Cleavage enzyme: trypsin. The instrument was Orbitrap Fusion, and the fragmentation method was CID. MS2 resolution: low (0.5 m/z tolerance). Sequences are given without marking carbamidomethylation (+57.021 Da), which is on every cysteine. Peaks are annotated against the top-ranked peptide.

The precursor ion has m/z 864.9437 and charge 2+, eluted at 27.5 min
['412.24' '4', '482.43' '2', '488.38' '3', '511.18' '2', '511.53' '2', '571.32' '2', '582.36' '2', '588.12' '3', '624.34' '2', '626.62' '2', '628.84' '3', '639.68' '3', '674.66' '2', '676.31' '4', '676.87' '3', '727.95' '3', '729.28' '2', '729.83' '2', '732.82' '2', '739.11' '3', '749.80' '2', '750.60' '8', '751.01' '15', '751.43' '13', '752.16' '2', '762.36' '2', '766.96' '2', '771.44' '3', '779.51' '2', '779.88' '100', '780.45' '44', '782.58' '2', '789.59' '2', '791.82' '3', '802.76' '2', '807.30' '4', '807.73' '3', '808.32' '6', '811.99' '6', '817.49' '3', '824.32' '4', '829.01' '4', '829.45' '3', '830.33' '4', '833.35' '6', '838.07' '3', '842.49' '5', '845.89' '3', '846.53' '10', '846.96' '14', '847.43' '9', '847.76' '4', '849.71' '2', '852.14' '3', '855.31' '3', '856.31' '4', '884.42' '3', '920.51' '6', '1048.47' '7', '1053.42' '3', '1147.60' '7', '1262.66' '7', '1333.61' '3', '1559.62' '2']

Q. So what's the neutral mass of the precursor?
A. The value is 1727.873 Da, the product of (m/z − 1.00728) and 2.

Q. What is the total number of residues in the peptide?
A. It has 17 residues.

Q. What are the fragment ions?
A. 488.38 y(5), 571.32 y(6)-H2O, 582.36 b(6), 676.31 y(7), 779.88 y(15)^2, 829.45 y(16)^2, 1048.47 y(10), 1053.42 b(10), 1147.60 y(11), 1262.66 y(12), 1333.61 y(13)

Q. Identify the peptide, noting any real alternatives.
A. AVPKADVQEDSTGGVQK (prob. 0.99)

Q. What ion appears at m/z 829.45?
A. The ion observed at m/z 829.45 is y(16)^2. It represents the last 16 residues (VPKADVQEDSTGGVQK), charge 2+.